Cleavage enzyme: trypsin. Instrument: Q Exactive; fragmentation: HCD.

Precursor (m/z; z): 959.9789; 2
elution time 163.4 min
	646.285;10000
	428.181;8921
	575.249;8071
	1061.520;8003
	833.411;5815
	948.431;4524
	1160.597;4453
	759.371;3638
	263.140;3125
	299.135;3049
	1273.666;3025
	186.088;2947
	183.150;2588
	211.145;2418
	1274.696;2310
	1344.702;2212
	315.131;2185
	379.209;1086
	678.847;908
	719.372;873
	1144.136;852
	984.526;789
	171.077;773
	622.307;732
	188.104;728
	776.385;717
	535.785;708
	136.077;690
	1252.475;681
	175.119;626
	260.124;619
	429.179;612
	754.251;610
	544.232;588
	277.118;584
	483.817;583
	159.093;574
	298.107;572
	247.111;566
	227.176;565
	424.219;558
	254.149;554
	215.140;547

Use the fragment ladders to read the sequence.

The 2+ precursor at m/z 959.9789 corresponds to a neutral mass of 1917.943 Da.

y ions: C-terminus first, starting mass water plus a proton (19.018):
y1 175.119: +156.101 = R
y3 379.209: +204.090 = a gap that may be F + G (this step gives no order)
y ion 719.372: +340.163 = residues not identified by this step
y ion 776.385: +57.013 = G
y ion 833.411: +57.026 = G
y ion 948.431: +115.020 = D
y ion 1061.520: +113.089 = L/I
y ion 1160.597: +99.077 = V
y ion 1273.666: +113.069 = L/I
y ion 1344.702: +71.036 = A
Interval from the last y ion to the full peptide (MH+): 574.25 = residues not identified by this step

b ions: N-terminus first, starting mass one proton (1.007):
b ion 171.077: +170.070 = residues not identified by this step
b ion 299.135: +128.058 = Q
b ion 428.181: +129.046 = E
b ion 575.249: +147.068 = F
b ion 646.285: +71.036 = A
b ion 759.371: +113.086 = L/I

Result: [170.070 Da]QEFALVLDGG[340.163 Da][204.090 Da]R, incomplete where a mass is shown. Read L as L or I.

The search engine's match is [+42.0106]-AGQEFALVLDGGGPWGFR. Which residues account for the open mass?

170.070 = [+42.0106]-AG (calculated 170.069)
340.163 = GPW (calculated 340.154)
204.090 = GF (calculated 204.090)
Peptide mass: 1917.937 Da (calculated).

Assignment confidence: very high, 99%
Fragment ions: 646.285 (b(6)); 428.181 (b(4)); 575.249 (b(5)); 1061.520 (y(10)); 833.411 (y(8)); 948.431 (y(9)); 1160.597 (y(11)); 759.371 (b(7)); 299.135 (b(3)); 1273.666 (y(12)); 186.088 (int(GQ)); 1344.702 (y(13)); 315.131 (int(GQE)); 379.209 (y(3)); 719.372 (y(6)); 171.077 (b(2)); 776.385 (y(7)); 175.119 (y(1)); 277.118 (int(EF)); 159.093 (Imm-W)